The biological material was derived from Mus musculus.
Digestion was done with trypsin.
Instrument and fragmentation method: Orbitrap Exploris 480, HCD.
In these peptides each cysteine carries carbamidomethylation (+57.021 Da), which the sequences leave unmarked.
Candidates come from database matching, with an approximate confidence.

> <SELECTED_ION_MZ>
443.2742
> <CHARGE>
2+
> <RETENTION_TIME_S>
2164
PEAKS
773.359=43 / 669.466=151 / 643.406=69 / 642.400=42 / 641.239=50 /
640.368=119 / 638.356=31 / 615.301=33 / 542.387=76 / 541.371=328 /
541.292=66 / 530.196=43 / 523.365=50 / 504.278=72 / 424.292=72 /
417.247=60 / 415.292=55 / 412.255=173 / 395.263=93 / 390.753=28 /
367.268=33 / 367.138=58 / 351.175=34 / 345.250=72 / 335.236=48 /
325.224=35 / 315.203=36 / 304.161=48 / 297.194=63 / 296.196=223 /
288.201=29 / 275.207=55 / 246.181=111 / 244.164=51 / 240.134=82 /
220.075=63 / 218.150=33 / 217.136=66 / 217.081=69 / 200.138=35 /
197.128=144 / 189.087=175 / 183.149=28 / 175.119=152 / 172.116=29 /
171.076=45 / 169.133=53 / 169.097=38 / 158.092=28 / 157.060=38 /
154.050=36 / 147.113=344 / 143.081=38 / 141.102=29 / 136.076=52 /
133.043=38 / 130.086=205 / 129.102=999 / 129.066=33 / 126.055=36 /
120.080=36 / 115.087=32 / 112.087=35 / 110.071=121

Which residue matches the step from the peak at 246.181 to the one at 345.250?
The spacing comes out at 99.069. That corresponds to valine (V), residue mass 99.068.

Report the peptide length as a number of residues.
The peptide is 8 residues long.

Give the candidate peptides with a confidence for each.
SQ(+0.98)KPVVVK
Posterior probability: 0.98
Lower-ranked matches: none

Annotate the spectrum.
y1 +K at 147.113, y2 +V at 246.181, y3 +V at 345.250, y5 +PV at 541.371, y6 +K at 669.466, y6^2+ at 335.236, b2 +SQ(+0.98) at 217.081, b5 +KPV at 541.292, b6 +V at 640.368, y1-18 at 129.102, y1-17 at 130.086, a2 at 189.087, int PVV at 296.196, int KPV at 325.224, int PVVV at 395.263, int KPVV at 424.292

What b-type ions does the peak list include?
b2, b5 and b6.

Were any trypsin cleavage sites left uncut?
None present.